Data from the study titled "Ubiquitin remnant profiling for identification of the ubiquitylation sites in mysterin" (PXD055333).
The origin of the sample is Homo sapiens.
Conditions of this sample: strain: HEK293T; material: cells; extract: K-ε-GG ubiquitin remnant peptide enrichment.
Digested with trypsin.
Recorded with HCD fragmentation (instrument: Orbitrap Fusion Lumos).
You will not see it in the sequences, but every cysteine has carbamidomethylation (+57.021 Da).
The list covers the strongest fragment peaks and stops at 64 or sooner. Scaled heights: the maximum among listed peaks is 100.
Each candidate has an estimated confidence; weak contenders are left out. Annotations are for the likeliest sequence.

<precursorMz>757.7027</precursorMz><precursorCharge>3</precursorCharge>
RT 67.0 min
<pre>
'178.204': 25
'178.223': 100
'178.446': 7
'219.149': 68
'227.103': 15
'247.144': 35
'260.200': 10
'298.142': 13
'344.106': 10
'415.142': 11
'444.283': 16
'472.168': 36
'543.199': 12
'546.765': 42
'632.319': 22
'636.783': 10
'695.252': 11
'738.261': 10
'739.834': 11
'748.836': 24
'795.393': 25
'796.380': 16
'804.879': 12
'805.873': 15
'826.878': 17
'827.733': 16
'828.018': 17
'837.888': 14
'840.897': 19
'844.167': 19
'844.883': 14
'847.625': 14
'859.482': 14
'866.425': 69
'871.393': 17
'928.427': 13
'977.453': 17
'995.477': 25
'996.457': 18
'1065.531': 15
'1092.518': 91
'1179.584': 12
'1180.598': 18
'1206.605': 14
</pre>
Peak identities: 1092.518 (y9+) | 866.425 (y7+) | 219.149 (a2+) | 546.765 (y9++) | 247.144 (b2+) | 995.477 (y8+) | 795.393 (y6+) | 632.319 (y5+) | 977.453 (y8-H2O+) | 1065.531 (b8+) | 227.103 (int. PE) | 298.142 (int. PEA) | 1179.584 (b9+) | 260.200 (y2+)
Assignment: FVLK[GG]NYGENPEAYNEELK
Confidence in the match: highly likely, 90%
Modifications: a diglycine remnant of ubiquitin on K4; Chemical formula: C102H151N25O34; Precursor error: +0.3 ppm; Matched intensity: 45%; Precursor neutral mass: 2270.086 Da; Residues the ladder does not order: F1-V2, L3-E8, N14-E16, L17-K18